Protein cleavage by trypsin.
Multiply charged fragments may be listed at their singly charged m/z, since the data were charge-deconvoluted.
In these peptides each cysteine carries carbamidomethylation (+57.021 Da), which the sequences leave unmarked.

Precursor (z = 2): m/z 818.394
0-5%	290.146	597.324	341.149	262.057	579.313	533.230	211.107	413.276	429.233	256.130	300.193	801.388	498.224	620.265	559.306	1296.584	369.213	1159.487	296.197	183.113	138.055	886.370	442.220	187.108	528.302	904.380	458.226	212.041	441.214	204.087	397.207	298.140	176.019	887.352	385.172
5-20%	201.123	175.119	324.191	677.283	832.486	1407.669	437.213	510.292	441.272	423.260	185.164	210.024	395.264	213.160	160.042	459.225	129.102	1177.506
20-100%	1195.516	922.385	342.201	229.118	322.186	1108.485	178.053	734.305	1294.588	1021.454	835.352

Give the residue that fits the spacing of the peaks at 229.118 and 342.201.
Between the peaks lies a gap of 113.083, matching leucine or isoleucine (L/I), for which the residue mass is 113.084.

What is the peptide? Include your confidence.
EVLVSSVSTGGSGGEDR (confidence 0.99)

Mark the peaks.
{"1195.516": "y13", "922.385": "y10", "342.201": "b3", "229.118": "b2", "1108.485": "y12", "734.305": "y8", "1294.588": "y14", "1021.454": "y11", "835.352": "y9", "201.123": "a2", "175.119": "y1", "324.191": "b3-H2O", "677.283": "y7", "1407.669": "y15", "510.292": "b5-H2O", "441.272": "b4", "423.260": "b4-H2O", "185.164": "int. VL-CO", "213.160": "int. VL", "1177.506": "y13-H2O", "290.146": "y2", "597.324": "b6-H2O", "533.230": "y5", "211.107": "b2-H2O", "413.276": "a4", "300.193": "int. LVS", "620.265": "y6", "187.108": "int. VS", "528.302": "b5", "904.380": "y10-H2O"}